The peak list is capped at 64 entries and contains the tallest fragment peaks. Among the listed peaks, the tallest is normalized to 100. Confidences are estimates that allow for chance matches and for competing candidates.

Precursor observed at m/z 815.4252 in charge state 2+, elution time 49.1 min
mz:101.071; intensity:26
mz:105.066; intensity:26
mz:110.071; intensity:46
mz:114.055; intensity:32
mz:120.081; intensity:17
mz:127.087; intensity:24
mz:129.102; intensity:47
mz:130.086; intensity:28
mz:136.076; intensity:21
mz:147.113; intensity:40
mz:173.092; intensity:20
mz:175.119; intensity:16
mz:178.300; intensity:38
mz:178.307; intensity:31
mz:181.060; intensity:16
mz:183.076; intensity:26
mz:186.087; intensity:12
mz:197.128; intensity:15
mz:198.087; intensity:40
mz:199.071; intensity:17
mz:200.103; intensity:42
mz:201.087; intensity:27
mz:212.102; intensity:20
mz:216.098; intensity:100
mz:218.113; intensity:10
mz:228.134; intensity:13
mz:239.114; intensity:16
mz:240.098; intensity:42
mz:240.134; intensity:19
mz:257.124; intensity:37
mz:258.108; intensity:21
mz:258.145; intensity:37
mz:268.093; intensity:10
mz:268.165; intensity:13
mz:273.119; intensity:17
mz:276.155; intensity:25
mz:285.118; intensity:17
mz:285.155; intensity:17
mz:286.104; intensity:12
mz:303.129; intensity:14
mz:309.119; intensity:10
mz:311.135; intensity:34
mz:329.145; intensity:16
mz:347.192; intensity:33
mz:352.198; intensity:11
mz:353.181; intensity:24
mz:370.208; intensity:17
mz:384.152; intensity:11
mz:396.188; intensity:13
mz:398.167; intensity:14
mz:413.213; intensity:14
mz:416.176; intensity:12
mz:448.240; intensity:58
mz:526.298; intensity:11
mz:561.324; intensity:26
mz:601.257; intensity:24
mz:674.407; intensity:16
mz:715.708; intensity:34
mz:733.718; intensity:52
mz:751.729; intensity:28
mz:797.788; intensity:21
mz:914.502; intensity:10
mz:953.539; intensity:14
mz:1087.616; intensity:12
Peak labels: 101.071: immonium Q, 114.055: b1, 129.102: y1-H2O, 130.086: y1-NH3, 147.113: y1, 173.092: a2, 183.076: b2-H2O, 201.087: b2, 258.145: y2-H2O, 273.119: internal-SQG, 276.155: y2, 285.118: internal-SQS-H2O, 285.155: internal-QGV, 303.129: internal-SQS, 311.135: b3-H2O, 329.145: b3, 347.192: y3, 370.208: internal-QQL, 398.167: b4-H2O, 413.213: internal-QGVQ, 416.176: b4, 448.240: y4, 561.324: y5, 601.257: b6, 674.407: y6
Peptide call: (+42.01)-ASQSQGVQQLLTAEK (prob. 99%)
Mods: acetylation on the N-terminus; Formula: C68H116N20O26; Matched intensity: 41%; Cleavages seen: 11 of 14; Protein: V-type proton ATPase subunit G (O3P69_006955, A0AAW0V4V7); Neutral mass: 1628.836 Da; Stretches of unproven order: Q5-G6, V7-Q9

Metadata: The origin of the sample is Scylla paramamosain. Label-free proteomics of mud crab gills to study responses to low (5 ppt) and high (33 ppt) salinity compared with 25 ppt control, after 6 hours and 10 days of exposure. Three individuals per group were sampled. The sample was digested using trypsin. MS2 spectra: HCD, acquired on Orbitrap Fusion Lumos.